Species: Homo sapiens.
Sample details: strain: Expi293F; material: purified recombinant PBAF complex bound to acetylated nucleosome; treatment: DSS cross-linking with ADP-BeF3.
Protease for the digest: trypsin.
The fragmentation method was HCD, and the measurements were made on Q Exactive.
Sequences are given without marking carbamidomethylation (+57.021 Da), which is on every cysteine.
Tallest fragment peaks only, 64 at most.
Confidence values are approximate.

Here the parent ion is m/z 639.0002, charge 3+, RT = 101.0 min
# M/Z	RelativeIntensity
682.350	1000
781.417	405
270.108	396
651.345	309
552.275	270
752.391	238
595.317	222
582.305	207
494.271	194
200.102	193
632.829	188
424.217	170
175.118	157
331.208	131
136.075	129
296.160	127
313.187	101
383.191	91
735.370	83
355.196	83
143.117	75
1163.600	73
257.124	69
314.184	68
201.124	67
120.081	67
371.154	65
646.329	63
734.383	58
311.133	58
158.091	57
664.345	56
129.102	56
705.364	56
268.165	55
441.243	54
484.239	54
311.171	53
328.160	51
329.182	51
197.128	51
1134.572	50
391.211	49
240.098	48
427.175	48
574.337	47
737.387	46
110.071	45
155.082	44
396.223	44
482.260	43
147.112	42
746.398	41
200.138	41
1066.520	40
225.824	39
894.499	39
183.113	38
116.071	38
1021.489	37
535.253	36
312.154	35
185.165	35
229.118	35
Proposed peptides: {"[-18.0106]-ELAQQVTPGDIVSTYGVR": 0.70, "something unlisted": 0.30}
Observed mass: 1913.979 Da
What each peak is: 136.075 [imm. Y], 155.082 [int PG], 158.091 [y1-NH3], 175.118 [y1], 183.113 [int VT-H2O], 197.128 [a2], 200.102 [int AQ], 201.124 [int VT], 229.118 [int DI], 257.124 [int QQ], 268.165 [a3], 270.108 [int PGD], 296.160 [b3], 311.171 [int QVT-H2O], 313.187 [int LAQ], 314.184 [y3-NH3], 328.160 [int AQQ], 329.182 [int QVT], 331.208 [y3], 355.196 [int VTPG], 371.154 [int TPGD], 383.191 [int PGDI], 391.211 [y7++], 396.223 [a4], 424.217 [b4], 441.243 [int LAQQ], 482.260 [int PGDIV], 494.271 [y4], 535.253 [b5-NH3], 552.275 [b5], 582.305 [y11++], 595.317 [y5], 632.829 [y12++], 651.345 [b6], 664.345 [y6-H2O], 682.350 [y6], 734.383 [b7-H2O], 735.370 [b7-NH3], 737.387 [y14-H2O++], 746.398 [y14++], 752.391 [b7], 781.417 [y7], 894.499 [y8], 1021.489 [b10], 1134.572 [b11], 1163.600 [y11]